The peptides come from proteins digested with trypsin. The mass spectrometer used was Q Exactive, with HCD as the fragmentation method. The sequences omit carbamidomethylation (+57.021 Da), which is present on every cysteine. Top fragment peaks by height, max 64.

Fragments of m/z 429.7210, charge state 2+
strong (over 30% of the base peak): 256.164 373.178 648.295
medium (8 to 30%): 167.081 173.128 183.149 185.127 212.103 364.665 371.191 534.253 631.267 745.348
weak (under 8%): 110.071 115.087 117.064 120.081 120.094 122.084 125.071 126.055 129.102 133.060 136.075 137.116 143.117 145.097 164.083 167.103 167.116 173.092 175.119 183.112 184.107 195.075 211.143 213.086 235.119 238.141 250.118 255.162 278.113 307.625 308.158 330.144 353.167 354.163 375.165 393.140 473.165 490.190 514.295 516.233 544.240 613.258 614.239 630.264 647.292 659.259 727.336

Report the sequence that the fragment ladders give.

At charge 2+, a precursor m/z of 429.7210 gives a neutral mass of 857.427 Da.

y series, read from the C-terminus, beginning at water plus a proton (19.018):
y1 185.127: +166.109 = R(+10.01)
y2 256.164: +71.037 = A
y3 371.191: +115.027 = D
y4 534.253: +163.062 = Y
y5 648.295: +114.042 = N
y6 745.348: +97.053 = P
Subtracting the last y ion from MH+: 113.09 = L/I

Result: LPNYDAR(+10.01), 857.427 Da (calculated). Note that the steps do not separate L from I.

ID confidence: 99%
Ions assigned: 136.075 = imm Y | 167.116 = y1-H2O | 183.149 = a2 | 184.107 = internal-PN-CO | 185.127 = y1 | 211.143 = b2 | 212.103 = internal-PN | 250.118 = internal-NY-CO | 256.164 = y2 | 278.113 = internal-NY | 308.158 = b3-NH3 | 354.163 = y3-NH3 | 364.665 = y6-NH3++ | 371.191 = y3 | 373.178 = y6++ | 375.165 = internal-PNY | 393.140 = internal-NYD | 490.190 = internal-PNYD | 534.253 = y4 | 631.267 = y5-NH3 | 648.295 = y5 | 727.336 = y6-H2O | 745.348 = y6